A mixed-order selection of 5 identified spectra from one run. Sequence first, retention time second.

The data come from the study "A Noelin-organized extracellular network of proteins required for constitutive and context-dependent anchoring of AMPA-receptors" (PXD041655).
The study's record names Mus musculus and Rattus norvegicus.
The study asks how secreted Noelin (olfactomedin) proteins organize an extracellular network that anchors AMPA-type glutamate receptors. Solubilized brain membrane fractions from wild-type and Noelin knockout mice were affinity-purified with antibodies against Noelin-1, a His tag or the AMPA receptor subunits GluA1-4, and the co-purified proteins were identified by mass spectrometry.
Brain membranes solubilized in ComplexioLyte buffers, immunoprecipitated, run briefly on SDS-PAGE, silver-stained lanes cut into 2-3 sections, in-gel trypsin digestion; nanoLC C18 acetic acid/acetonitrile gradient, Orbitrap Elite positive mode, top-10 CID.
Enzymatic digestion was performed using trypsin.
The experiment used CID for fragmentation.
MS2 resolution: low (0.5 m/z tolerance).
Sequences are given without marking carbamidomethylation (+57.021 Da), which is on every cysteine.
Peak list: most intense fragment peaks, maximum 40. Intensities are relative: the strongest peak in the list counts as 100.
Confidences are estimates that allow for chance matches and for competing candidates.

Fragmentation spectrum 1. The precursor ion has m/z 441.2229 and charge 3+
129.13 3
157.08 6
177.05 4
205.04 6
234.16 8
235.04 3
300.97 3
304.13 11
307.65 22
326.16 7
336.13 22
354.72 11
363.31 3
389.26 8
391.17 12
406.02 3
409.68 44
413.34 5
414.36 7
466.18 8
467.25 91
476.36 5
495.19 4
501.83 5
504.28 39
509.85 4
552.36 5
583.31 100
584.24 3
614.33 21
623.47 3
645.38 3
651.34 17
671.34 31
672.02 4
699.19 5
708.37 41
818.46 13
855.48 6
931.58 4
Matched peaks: {"304.13": "y2", "467.25": "y3", "234.16": "y3++", "614.33": "y4", "307.65": "y4++", "671.34": "y5", "336.13": "y5++", "818.46": "y6", "409.68": "y6++", "931.58": "y7", "466.18": "y7++", "501.83": "y8++", "583.31": "y9++", "391.17": "b4", "504.28": "b5", "651.34": "b6", "326.16": "b6++", "708.37": "b7", "354.72": "b7++", "855.48": "b8", "509.85": "b9++", "129.13": "a2"}
Call: GVYAIFGFYER
Est. probability: 0.99
tR = 70.7 min

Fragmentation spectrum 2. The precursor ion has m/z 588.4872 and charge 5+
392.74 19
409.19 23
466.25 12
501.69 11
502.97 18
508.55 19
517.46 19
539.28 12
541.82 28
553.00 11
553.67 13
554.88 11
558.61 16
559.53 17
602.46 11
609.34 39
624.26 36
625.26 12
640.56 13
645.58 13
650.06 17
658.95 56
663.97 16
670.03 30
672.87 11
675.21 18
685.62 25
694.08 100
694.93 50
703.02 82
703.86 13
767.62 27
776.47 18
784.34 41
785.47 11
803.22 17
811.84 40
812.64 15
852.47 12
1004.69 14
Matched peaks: {"409.19": "y3", "624.26": "y5", "784.34": "y6", "392.74": "y6++", "466.25": "y7++", "501.69": "y8++", "609.34": "y10++", "658.95": "y11++", "517.46": "b9++", "602.46": "b11++", "703.02": "b13++", "776.47": "b14++", "1004.69": "b19++", "852.47": "b16-H2O++", "811.84": "b15++ or y14++", "625.26": "y5 iso1", "785.47": "y6 iso1"}
Call: LTPHIDNLEVANSFAVTNAFCSQFSR
Est. probability: 0.99
tR = 71.9 min

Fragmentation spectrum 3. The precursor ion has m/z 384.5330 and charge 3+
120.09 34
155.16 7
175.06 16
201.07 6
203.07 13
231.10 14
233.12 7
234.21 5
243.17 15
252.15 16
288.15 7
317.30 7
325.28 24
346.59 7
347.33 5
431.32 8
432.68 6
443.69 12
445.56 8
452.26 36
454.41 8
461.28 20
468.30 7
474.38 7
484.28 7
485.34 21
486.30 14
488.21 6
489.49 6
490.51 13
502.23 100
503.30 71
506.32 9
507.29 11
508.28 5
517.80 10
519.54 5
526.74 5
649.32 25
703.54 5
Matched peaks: {"175.06": "y1", "288.15": "y2", "503.30": "y4", "461.28": "y8++", "526.74": "y9++", "231.10": "b2", "431.32": "b4", "502.23": "b5", "649.32": "b6", "325.28": "b6++", "432.68": "b8++", "489.49": "b9++", "485.34": "y4-H2O", "452.26": "y8-H2O++", "517.80": "y9-H2O++", "484.28": "b5-H2O", "203.07": "a2", "120.09": "F immonium"}
Call: VMAEAFQSLR
Est. probability: 0.99
tR = 47.7 min

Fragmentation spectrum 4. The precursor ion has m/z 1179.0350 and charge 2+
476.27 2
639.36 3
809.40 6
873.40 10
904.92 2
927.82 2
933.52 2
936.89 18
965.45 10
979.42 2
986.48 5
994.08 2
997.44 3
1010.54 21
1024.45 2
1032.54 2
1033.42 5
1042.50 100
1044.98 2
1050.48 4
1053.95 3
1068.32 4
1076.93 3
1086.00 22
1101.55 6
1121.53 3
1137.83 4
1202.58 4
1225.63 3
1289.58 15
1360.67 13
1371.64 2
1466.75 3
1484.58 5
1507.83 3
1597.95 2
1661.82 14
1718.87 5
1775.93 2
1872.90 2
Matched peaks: {"476.27": "y4", "873.40": "y7", "986.48": "y8", "1101.55": "y9", "1202.58": "y10", "1289.58": "y11", "1360.67": "y12", "1507.83": "y13", "1661.82": "y15", "1872.90": "y18", "936.89": "y18++", "965.45": "y19++", "994.08": "y20++", "1042.50": "y21++", "1086.00": "y22++", "1121.53": "y23++", "997.44": "b12", "1371.64": "b16", "1484.58": "b17", "1033.42": "y21-H2O++", "1076.93": "y22-H2O++", "979.42": "b12-H2O", "1050.48": "b13-H2O", "1466.75": "b17-H2O"}
Call: DASPGGPGGPGFASTDISM[Oxidation]YTLSR
Est. probability: 0.99
tR = 60.1 min

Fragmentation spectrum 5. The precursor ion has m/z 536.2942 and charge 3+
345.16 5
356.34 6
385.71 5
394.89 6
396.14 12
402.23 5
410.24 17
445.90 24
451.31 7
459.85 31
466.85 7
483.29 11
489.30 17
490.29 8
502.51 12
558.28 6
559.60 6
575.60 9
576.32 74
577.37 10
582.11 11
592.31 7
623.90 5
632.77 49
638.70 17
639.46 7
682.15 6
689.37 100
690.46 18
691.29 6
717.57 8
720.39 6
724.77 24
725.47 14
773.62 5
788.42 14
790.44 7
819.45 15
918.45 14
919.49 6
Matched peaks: {"402.23": "y3", "489.30": "y4", "576.32": "y5", "689.37": "y6", "345.16": "y6++", "788.42": "y7", "394.89": "y7++", "592.31": "b5", "720.39": "b6", "819.45": "b7", "410.24": "b7++", "918.45": "b8", "459.85": "b8++", "558.28": "y5-H2O", "385.71": "y7-H2O++", "577.37": "y5 iso1", "919.49": "b8 iso1"}
Call: VKGFCQVVISSNLR
Est. probability: 0.99
tR = 48.2 min